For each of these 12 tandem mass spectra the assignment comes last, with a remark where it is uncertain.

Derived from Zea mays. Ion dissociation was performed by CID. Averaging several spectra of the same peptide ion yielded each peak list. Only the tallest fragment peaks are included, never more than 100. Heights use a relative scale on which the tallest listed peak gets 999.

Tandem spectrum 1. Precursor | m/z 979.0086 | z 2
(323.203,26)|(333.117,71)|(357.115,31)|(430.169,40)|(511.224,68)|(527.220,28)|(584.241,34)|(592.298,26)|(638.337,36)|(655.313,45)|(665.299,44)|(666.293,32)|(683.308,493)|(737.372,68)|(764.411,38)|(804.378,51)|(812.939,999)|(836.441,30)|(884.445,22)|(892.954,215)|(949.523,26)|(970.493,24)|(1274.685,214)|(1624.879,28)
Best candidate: TAC(+57.02)PPGVPLDLVSNFEIK
Probability correct: 0.99
Modifications: carbamidomethylation on C3
Calculated mass: 1956.0026 Da
What each peak is:
737.372 → y6
836.441 → y7
949.523 → y8
1274.685 → y11
764.411 → y14 2+
1624.879 → y15
812.939 → y15 2+
892.954 → y16 2+
333.117 → b3
430.169 → b4
527.220 → b5
584.241 → b6
683.308 → b7
884.445 → y16-NH3 2+
665.299 → b7-H2O
655.313 → a7
666.293 → b7-H2O M+1

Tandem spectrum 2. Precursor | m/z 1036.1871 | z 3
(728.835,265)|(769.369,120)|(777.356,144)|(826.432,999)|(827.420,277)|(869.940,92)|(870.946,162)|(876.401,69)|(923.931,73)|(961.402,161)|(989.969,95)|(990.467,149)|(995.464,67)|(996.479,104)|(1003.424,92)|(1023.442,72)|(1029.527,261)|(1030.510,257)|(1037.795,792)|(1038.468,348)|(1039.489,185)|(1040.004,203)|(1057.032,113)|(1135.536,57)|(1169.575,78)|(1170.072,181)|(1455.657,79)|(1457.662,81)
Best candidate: SSKPPGSQPEPEFSPPTIDVPELSLDDLK
Probability correct: 0.60
What each peak is:
1029.527 → y9
826.432 → y15 2+
869.940 → y16 2+
1169.575 → y21 2+
769.369 → b8
995.464 → b10
1455.657 → b14
989.969 → b19 2+
1039.489 → b20 2+
923.931 → b18-NH3 2+
1030.510 → parent-NH3 3+
990.467 → b19 2+ M+1
1040.004 → b20 2+ M+1
1170.072 → y21 2+ M+1

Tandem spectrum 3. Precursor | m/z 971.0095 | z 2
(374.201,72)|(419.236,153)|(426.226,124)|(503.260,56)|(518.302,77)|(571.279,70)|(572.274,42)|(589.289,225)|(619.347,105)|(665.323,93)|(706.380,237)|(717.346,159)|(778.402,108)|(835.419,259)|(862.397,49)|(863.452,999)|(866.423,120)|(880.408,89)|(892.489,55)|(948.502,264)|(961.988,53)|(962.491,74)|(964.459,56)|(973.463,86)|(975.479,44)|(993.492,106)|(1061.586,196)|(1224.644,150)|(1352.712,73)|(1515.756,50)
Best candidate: SQPLYQYILESTVFPR
Probability correct: 0.99
Modifications: none
Calculated mass: 1940.0044 Da
What each peak is:
419.236 → y3
518.302 → y4
619.347 → y5
706.380 → y6
835.419 → y7
948.502 → y8
1061.586 → y9
1224.644 → y10
1352.712 → y11
1515.756 → y12
863.452 → y14 2+
426.226 → b4
589.289 → b5
717.346 → b6
880.408 → b7
993.492 → b8
571.279 → b5-H2O
862.397 → b7-H2O
975.479 → b8-H2O
961.988 → parent-H2O 2+
962.491 → parent-NH3 2+
374.201 → internal-PLY
665.323 → internal-PLYQY
778.402 → internal-PLYQYI
572.274 → b5-H2O M+1

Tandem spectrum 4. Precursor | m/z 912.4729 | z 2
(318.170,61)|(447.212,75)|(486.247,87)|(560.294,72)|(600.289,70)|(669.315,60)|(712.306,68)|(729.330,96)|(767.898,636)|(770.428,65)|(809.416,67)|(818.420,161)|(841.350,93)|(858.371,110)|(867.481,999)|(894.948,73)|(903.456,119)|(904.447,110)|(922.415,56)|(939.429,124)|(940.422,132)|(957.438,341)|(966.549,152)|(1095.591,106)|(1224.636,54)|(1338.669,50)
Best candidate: STTPVNEEVPPLLEGGGK
Probability correct: 0.99
Modifications: none
Calculated mass: 1822.9313 Da
What each peak is:
318.170 → y4
447.212 → y5
560.294 → y6
770.428 → y8
867.481 → y9
966.549 → y10
1095.591 → y11
1224.636 → y12
1338.669 → y13
767.898 → y15 2+
818.420 → y16 2+
486.247 → b5
600.289 → b6
729.330 → b7
858.371 → b8
957.438 → b9
809.416 → y16-H2O 2+
712.306 → b7-NH3
841.350 → b8-NH3
939.429 → b9-H2O
903.456 → parent-H2O 2+
940.422 → b9-H2O M+1

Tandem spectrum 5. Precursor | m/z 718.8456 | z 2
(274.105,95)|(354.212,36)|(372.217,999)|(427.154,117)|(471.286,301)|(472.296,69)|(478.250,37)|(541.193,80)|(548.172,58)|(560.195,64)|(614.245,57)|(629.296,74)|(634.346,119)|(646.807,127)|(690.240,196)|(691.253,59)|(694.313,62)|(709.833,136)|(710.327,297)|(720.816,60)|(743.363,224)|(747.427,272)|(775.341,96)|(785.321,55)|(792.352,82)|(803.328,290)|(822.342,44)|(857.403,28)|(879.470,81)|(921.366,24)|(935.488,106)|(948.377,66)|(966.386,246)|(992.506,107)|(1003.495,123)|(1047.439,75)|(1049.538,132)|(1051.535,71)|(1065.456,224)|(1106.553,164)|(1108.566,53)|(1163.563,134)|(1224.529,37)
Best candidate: SGEGGGGGMLYVPAGK
Probability correct: 0.99
Modifications: none
Calculated mass: 1435.6766 Da
What each peak is:
372.217 → y4
471.286 → y5
634.346 → y6
747.427 → y7
935.488 → y9
992.506 → y10
1049.538 → y11
1106.553 → y12
1163.563 → y13
646.807 → y14 2+
274.105 → b3
690.240 → b9
803.328 → b10
966.386 → b11
1065.456 → b12
354.212 → y4-H2O
427.154 → b6-H2O
541.193 → b8-H2O
785.321 → b10-H2O
948.377 → b11-H2O
1047.439 → b12-H2O
709.833 → parent-H2O 2+
710.327 → parent-NH3 2+
472.296 → y5 M+1
691.253 → b9 M+1

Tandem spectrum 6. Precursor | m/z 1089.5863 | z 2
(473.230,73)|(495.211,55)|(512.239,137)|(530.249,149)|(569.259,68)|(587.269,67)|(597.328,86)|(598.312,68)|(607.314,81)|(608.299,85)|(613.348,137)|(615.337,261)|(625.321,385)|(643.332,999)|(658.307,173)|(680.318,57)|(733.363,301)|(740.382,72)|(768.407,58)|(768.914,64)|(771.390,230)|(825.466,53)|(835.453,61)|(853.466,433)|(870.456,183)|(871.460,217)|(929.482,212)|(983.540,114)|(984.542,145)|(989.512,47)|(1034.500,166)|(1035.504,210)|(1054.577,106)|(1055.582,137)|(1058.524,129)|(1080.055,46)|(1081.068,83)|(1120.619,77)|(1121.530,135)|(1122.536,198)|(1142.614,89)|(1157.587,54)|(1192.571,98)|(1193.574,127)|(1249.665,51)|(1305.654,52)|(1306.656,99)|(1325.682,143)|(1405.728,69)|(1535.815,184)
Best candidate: SLGSQGIPLPAVEPVPESSVSK
Probability correct: 0.90
Modifications: none
Calculated mass: 2177.1580 Da
What each peak is:
733.363 → y7
929.482 → y9
1058.524 → y10
1157.587 → y11
1325.682 → y13
1535.815 → y15
768.407 → y15 2+
989.512 → y20 2+
473.230 → b5
530.249 → b6
643.332 → b7
740.382 → b8
853.466 → b9
1120.619 → b12
1249.665 → b13
512.239 → b6-H2O
625.321 → b7-H2O
835.453 → b9-H2O
615.337 → a7
825.466 → a9
1081.068 → parent-NH3 2+
768.914 → y15 2+ M+1

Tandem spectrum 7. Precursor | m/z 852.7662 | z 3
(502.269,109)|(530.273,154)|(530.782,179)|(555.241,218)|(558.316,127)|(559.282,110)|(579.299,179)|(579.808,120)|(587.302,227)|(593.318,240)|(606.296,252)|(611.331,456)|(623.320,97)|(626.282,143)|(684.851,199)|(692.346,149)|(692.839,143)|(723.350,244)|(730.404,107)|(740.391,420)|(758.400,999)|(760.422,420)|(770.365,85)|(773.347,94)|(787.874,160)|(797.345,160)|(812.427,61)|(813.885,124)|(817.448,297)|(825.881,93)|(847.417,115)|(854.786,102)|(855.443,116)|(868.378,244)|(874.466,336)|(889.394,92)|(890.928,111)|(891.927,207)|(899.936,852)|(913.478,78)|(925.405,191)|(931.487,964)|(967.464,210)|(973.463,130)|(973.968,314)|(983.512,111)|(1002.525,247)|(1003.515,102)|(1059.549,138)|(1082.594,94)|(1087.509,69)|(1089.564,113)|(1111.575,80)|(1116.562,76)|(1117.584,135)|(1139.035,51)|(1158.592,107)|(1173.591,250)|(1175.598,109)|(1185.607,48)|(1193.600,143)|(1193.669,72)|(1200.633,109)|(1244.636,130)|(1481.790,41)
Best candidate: TAPLDLFPQGASNAGGGAGGGPLDFLR
Probability correct: 0.99
Modifications: none
Calculated mass: 2555.2769 Da
What each peak is:
760.422 → y6
817.448 → y7
874.466 → y8
931.487 → y9
1002.525 → y10
1059.549 → y11
530.273 → y11 2+
1116.562 → y12
1173.591 → y13
587.302 → y13 2+
1244.636 → y14
723.350 → y16 2+
899.936 → y20 2+
973.463 → y21 2+
1087.509 → y23 2+
611.331 → b6
758.400 → b7
855.443 → b8
983.512 → b9
1111.575 → b11
913.478 → y9-H2O
890.928 → y20-H2O 2+
593.318 → b6-H2O
740.391 → b7-H2O
730.404 → a7
555.241 → internal-PQGASN
530.782 → y11 2+ M+1
1003.515 → y10 M+1

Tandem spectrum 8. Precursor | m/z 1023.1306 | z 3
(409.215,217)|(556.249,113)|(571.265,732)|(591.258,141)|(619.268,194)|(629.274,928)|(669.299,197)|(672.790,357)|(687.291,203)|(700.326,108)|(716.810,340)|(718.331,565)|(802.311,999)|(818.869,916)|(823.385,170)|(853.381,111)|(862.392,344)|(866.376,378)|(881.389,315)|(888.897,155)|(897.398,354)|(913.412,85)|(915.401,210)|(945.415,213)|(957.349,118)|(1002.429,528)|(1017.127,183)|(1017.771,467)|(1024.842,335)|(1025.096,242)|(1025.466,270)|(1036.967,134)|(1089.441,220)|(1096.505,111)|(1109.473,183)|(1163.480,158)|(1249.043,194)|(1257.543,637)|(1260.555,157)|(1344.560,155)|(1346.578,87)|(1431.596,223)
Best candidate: QDVDIFYNNAGVSNVSSPASSIDMM(+15.99)SFR
Probability correct: 0.85
Not ruled out: QDVDIFYNNAGVSNVSSPASSIDM(+15.99)MSFR (0.10)
Positional isomers that this scan does not fully resolve.
Modifications: oxidation on M25
Calculated mass: 3066.3699 Da
What each peak is, taking the likeliest candidate:
409.215 → y3
556.249 → y4
687.291 → y5
802.311 → y6
915.401 → y7
1002.429 → y8
1089.441 → y9
1257.543 → y11
629.274 → y11 2+
1344.560 → y12
672.790 → y12 2+
1431.596 → y13
866.376 → y16 2+
1036.967 → y20 2+
1249.043 → y23 2+
571.265 → b5
718.331 → b6
881.389 → b7
1109.473 → b9
897.398 → y7-H2O
1025.466 → y9-CH4SO
1096.505 → y10-CH4SO
700.326 → b6-H2O
1163.480 → b10-NH3
1017.127 → parent-H2O 3+

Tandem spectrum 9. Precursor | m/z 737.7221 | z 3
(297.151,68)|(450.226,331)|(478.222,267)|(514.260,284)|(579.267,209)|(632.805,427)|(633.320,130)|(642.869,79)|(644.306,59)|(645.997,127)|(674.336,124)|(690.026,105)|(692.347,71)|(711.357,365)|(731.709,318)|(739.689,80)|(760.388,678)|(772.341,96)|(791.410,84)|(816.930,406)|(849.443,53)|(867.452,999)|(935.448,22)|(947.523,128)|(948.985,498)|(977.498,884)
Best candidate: SGLGYTIVRPGPLQEEPGGQR
Probability correct: 0.90
Modifications: none
Calculated mass: 2210.1444 Da
What each peak is:
514.260 → y5
772.341 → y7
632.805 → y12 2+
760.388 → y14 2+
816.930 → y15 2+
867.452 → y16 2+
948.985 → y17 2+
977.498 → y18 2+
478.222 → b5
579.267 → b6
692.347 → b7
791.410 → b8
947.523 → b9
849.443 → b16 2+
297.151 → b4-H2O
674.336 → b7-H2O
450.226 → a5
731.709 → parent-H2O 3+

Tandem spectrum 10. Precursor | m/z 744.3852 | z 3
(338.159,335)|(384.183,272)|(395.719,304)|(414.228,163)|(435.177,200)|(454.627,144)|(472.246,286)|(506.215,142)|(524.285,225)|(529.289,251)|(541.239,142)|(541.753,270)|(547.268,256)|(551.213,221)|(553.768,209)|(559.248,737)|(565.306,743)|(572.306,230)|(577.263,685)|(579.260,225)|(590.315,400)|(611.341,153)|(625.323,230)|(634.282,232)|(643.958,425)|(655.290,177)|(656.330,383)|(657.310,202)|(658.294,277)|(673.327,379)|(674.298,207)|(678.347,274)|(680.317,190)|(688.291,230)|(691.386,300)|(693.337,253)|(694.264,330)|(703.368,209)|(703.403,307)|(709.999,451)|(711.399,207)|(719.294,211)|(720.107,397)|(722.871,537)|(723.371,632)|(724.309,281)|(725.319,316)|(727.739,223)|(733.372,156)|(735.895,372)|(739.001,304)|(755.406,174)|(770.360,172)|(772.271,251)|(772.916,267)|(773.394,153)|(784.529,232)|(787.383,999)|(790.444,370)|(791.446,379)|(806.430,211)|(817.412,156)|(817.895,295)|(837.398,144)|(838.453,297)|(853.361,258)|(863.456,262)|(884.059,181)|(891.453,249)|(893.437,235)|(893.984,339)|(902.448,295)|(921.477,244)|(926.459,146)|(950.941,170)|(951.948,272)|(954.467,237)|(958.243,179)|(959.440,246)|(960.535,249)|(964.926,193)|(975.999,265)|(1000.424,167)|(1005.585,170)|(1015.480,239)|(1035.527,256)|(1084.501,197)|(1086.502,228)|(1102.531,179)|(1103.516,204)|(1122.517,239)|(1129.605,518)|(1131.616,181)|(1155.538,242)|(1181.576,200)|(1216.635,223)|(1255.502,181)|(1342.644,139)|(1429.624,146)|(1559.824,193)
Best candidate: SIM(+15.99)ASAPIPMSPLESLASSAVR
Probability correct: 0.90
Modifications: oxidation on M3
Calculated mass: 2230.1337 Da
What each peak is:
590.315 → y6
703.403 → y7
790.444 → y8
395.719 → y8 2+
1129.605 → y11
565.306 → y11 2+
1216.635 → y12
722.871 → y14 2+
863.456 → y17 2+
506.215 → b5
577.263 → b6
674.298 → b7
787.383 → b8
1015.480 → b10
1102.531 → b11
414.228 → y4-H2O
572.306 → y6-H2O
773.394 → y8-NH3
902.448 → y9-NH3
559.248 → b6-H2O
1084.501 → b11-H2O
1181.576 → b12-H2O
723.371 → y14 2+ M+1
791.446 → y8 M+1
1103.516 → b11 M+1

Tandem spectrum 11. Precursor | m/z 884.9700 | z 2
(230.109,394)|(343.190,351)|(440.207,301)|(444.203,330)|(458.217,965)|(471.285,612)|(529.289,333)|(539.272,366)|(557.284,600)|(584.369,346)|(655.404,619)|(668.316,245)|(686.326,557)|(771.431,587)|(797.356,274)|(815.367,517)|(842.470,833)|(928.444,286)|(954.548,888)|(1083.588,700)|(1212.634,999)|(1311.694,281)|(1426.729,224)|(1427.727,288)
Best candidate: SAALDVEELADALGLGPK
Probability correct: 0.99
Modifications: none
Calculated mass: 1767.9254 Da
What each peak is:
471.285 → y5
584.369 → y6
655.404 → y7
954.548 → y10
1083.588 → y11
1212.634 → y12
1311.694 → y13
1426.729 → y14
230.109 → b3
343.190 → b4
458.217 → b5
557.284 → b6
686.326 → b7
815.367 → b8
928.444 → b9
440.207 → b5-H2O
539.272 → b6-H2O
668.316 → b7-H2O
797.356 → b8-H2O
529.289 → a6
1427.727 → y14 M+1

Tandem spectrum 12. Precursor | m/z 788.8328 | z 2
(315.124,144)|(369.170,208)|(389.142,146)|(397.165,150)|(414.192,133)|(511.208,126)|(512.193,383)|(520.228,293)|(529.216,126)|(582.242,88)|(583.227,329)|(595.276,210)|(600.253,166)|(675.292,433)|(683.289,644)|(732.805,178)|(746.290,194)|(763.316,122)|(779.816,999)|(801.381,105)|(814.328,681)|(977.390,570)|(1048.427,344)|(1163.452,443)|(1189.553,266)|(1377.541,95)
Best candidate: QADVDAYMYSEER
Probability correct: 0.99
Modifications: none
Calculated mass: 1575.6511 Da
What each peak is:
520.228 → y4
683.289 → y5
814.328 → y6
977.390 → y7
1048.427 → y8
1163.452 → y9
1377.541 → y11
315.124 → b3
414.192 → b4
529.216 → b5
600.253 → b6
763.316 → b7
397.165 → b4-NH3
511.208 → b5-H2O
512.193 → b5-NH3
583.227 → b6-NH3
746.290 → b7-NH3
779.816 → parent-H2O 2+